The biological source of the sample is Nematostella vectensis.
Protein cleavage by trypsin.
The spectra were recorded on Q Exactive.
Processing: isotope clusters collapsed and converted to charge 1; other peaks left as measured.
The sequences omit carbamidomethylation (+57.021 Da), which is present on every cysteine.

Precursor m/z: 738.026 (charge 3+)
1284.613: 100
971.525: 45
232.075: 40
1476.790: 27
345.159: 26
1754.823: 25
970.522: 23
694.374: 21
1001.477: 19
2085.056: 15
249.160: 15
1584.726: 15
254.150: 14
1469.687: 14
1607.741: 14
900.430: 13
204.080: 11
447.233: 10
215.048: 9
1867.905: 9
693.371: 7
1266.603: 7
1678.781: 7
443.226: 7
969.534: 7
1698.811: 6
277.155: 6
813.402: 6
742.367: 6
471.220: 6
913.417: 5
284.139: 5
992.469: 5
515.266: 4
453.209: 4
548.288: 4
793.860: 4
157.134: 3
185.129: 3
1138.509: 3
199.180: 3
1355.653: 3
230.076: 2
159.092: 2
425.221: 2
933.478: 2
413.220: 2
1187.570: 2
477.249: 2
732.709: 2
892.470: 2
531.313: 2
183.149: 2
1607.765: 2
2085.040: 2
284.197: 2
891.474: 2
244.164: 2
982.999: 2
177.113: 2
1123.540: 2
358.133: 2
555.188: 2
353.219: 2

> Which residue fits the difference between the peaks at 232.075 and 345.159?
The interval measures 113.084 and matches leucine or isoleucine (L/I), residue mass 113.084.

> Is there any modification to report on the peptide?
No.

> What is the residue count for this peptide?
A total of 22 residues.

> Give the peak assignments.
159.09 is imm(W), 204.08 is a2, 230.08 is int(DGG), 232.08 is b2, 284.14 is int(PW), 284.20 is int(IIG), 345.16 is b3, 477.25 is y4, 515.27 is b5, 548.29 is y5, 742.37 is y7, 813.40 is y8, 900.43 is y9, 1001.48 is y10, 1187.57 is y11, 1266.60 is y12-H2O, 1284.61 is y12, 1355.65 is y13, 1469.69 is y15, 1584.73 is y16, 1754.82 is y18, 1867.91 is y19

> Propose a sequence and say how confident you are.
ACIIGLDGGAPWTSAGHACAVK (prob. 0.99)

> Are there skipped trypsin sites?
No, none.